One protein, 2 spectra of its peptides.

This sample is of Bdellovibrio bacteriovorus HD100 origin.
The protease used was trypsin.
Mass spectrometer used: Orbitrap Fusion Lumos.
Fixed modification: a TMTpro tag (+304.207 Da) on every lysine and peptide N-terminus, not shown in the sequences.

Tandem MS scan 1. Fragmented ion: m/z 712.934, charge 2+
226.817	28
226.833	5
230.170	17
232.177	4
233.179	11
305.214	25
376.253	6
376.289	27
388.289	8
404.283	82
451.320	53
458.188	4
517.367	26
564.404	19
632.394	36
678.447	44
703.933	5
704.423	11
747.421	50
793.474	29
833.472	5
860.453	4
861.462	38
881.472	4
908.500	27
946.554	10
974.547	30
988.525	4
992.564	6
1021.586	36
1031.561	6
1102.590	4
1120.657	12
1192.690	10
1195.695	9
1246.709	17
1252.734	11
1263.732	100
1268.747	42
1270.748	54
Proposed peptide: VIDDNLK [99%]
Peak assignments:
451.320,y1
564.404,y2
678.447,y3
793.474,y4
908.500,y5
1021.586,y6
404.283,b1
517.367,b2
632.394,b3
747.421,b4
861.462,b5
974.547,b6
376.289,a1
833.472,a5
946.554,a6
703.933,precursor-H2O++
704.423,precursor-NH3++
458.188,internal-IDDN
305.214,intact tag

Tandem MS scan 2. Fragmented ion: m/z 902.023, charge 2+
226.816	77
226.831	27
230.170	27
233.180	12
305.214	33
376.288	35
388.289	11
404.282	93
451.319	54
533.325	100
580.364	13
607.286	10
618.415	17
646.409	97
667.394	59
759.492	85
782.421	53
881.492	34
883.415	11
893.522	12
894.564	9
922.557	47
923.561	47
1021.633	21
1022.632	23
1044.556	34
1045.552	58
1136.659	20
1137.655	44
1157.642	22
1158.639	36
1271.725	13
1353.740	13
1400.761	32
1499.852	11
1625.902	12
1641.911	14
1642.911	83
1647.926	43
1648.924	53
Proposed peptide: VEIIYVDSEK [99%]
Peak assignments:
451.319,y1
580.364,y2
667.394,y3
782.421,y4
881.492,y5
1044.556,y6
1157.642,y7
404.282,b1
533.325,b2
646.409,b3
759.492,b4
922.557,b5
1021.633,b6
1136.659,b7
376.288,a1
618.415,a3
894.564,a5
893.522,precursor-NH3++
305.214,intact tag
923.561,b5 isotope
1022.632,b6 isotope

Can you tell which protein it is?
CTP synthase (pyrG, Q6MPP0).

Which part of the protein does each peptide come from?
VIDDNLK (215-221), VEIIYVDSEK (323-332).

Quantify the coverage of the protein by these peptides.
Residues covered: 17; residues in the protein: 534; coverage: 3%.